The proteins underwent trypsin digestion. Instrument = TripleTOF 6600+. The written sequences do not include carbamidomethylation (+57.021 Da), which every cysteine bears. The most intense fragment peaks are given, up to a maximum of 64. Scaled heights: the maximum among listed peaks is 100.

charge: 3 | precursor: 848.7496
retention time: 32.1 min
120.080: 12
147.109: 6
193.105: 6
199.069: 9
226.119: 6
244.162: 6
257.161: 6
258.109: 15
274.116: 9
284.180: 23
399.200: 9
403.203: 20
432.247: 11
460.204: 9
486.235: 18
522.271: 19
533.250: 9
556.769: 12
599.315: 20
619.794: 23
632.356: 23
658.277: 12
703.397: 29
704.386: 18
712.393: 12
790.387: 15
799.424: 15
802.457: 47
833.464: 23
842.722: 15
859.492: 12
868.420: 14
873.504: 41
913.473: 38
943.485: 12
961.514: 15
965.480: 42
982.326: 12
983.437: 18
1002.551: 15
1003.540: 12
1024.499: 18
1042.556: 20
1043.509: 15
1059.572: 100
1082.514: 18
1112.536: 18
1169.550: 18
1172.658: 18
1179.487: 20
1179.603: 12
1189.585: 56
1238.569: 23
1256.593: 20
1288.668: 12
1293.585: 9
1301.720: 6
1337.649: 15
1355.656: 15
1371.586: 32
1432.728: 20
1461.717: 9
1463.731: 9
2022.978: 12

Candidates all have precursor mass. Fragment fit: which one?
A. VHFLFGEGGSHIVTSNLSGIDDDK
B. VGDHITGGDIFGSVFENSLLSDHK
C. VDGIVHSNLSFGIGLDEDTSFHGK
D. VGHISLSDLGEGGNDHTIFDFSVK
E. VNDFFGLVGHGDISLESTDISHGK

Option B, VGDHITGGDIFGSVFENSLLSDHK. Matched b and y ions per candidate: 1 for A, 18 for B, 0 for C, 1 for D and 0 for E.

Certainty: very high
Assigned peaks:
ion	m/z
immonium F	120.080
y3	399.200
y4	486.235
b5	522.271
b11^2	556.769
y5	599.315
b13-H2O^2	619.794
y6	712.393
y14^2	790.387
y7	799.424
y8	913.473
b10	965.480
y9-H2O	1024.499
b11	1112.536
b12	1169.550
y10	1189.585
b13-H2O	1238.569
b13	1256.593
y11	1288.668
b14-H2O	1337.649
b14	1355.656
y13	1432.728
y19	2022.978